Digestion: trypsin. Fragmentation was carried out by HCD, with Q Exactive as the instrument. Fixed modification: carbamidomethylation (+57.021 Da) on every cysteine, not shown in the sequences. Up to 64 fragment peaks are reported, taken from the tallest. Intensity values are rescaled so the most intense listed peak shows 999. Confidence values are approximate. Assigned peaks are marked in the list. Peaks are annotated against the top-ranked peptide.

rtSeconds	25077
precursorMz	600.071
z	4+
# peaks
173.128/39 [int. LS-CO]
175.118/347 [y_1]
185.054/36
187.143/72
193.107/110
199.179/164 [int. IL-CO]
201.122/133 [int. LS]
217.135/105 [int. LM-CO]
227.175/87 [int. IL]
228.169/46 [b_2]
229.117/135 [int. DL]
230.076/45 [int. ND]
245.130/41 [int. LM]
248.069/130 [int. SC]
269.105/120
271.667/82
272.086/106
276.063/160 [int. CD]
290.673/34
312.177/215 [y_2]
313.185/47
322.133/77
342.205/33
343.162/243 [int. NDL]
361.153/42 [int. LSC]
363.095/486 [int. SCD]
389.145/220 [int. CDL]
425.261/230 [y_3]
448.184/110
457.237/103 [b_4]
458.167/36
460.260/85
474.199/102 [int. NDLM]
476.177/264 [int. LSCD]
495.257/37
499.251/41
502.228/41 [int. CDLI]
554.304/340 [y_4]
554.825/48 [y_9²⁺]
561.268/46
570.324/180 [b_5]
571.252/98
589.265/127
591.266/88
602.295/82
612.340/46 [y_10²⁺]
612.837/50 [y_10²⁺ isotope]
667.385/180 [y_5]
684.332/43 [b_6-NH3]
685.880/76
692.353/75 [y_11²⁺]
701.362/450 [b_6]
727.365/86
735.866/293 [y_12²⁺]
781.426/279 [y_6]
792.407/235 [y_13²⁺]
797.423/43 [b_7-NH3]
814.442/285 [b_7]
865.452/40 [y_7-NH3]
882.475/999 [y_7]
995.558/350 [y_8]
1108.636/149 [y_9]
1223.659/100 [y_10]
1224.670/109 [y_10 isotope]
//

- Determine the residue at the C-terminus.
  R, arginine.

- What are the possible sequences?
  VKNDLMILSCDLITNLELHR [0.99]

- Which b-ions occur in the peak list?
  b2, b4, b5, b6 and b7.